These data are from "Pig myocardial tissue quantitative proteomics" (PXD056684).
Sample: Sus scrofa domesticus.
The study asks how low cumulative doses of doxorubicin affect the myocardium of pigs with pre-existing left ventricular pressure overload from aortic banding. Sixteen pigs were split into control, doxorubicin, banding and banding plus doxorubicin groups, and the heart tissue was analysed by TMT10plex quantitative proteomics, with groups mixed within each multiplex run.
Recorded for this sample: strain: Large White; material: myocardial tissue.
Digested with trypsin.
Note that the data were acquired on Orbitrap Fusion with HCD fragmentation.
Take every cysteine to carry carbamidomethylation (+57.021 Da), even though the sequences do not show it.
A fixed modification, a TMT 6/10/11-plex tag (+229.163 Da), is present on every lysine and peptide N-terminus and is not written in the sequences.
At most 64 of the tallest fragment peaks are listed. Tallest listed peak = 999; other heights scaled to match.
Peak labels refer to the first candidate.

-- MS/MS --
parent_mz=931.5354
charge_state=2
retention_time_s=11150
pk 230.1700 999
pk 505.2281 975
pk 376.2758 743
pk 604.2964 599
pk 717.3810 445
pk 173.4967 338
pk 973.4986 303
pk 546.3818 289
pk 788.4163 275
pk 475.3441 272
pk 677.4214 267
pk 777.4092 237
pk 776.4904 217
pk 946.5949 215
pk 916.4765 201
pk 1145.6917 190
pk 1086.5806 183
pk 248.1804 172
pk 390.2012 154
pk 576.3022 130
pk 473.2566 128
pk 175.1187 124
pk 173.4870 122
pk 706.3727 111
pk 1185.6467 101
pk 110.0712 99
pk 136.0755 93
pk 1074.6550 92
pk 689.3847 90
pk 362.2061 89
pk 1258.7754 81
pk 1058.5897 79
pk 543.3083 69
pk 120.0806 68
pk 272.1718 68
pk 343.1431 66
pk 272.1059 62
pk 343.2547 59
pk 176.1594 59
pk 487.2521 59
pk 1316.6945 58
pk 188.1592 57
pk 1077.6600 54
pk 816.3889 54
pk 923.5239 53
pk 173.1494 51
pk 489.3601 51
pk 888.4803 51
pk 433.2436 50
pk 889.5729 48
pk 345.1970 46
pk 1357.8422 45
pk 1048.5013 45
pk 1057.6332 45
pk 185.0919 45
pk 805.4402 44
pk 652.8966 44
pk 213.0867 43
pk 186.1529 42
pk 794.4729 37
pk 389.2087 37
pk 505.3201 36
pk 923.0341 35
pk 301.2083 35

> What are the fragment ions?
| m/z | ion |
|---|---|
| 376.2758 | y1 +K |
| 475.3441 | y2 +V |
| 546.3818 | y3 +A |
| 677.4214 | y4 +M |
| 776.4904 | y5 +V |
| 889.5729 | y6 +I |
| 946.5949 | y7 +G |
| 1074.6550 | y8 +Q |
| 1145.6917 | y9 +A |
| 1258.7754 | y10 +I |
| 1357.8422 | y11 +V |
| 390.2012 | b1 +C |
| 505.2281 | b2 +D |
| 604.2964 | b3 +V |
| 717.3810 | b4 +I |
| 788.4163 | b5 +A |
| 916.4765 | b6 +Q |
| 973.4986 | b7 +G |
| 1086.5806 | b8 +I |
| 1185.6467 | b9 +V |
| 1316.6945 | b10 +M |
| 1057.6332 | y8-NH3 |
| 362.2061 | a1 |
| 576.3022 | a3 |
| 689.3847 | a4 |
| 888.4803 | a6 |
| 1058.5897 | a8 |
| 230.1700 | intact tag |

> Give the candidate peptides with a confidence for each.
CDVIAQGIVMAVK
Assignment confidence: 0.99
Competing matches: -

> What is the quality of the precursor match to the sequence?
Calculated m/z: 931.5358; error: -0.5 ppm.